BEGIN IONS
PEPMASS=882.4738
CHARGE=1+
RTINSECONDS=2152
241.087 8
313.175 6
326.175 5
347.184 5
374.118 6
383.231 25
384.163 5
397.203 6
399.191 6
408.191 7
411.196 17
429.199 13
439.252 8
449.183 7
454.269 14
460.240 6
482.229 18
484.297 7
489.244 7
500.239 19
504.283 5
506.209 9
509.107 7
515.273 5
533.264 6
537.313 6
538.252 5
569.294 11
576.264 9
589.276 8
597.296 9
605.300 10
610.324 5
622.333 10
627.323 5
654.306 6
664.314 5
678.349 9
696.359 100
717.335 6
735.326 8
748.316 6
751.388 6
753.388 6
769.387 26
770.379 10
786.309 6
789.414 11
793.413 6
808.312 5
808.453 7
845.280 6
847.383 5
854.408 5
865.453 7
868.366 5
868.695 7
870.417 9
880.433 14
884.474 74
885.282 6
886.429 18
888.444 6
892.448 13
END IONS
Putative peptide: ELGEAPVPA
Estimated probability: 0.99
PTMs: none; Chemical formula: C39H63N9O14; Share of listed intensity explained: 32%; Cleavages seen: 5 of 8; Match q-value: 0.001; Organism: Homo sapiens
Fragment matches: 383.231: y4+ | 429.199: b4+ | 454.269: y5+ | 482.229: b5-H2O+ | 500.239: b5+ | 569.294: a6+ | 597.296: b6+ | 678.349: b7-H2O+ | 696.359: b7+ | 793.413: b8+

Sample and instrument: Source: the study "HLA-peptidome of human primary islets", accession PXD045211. Species sampled: Homo sapiens. Experimental condition: material: pancreatic islets; clinical group: non-diabetic donor; treatment: none (untreated); extract: HLA class I-bound peptides (W6/32 immunoprecipitation). These are peptides measured without any protease digest. The instrument in this experiment was timsTOF SCP.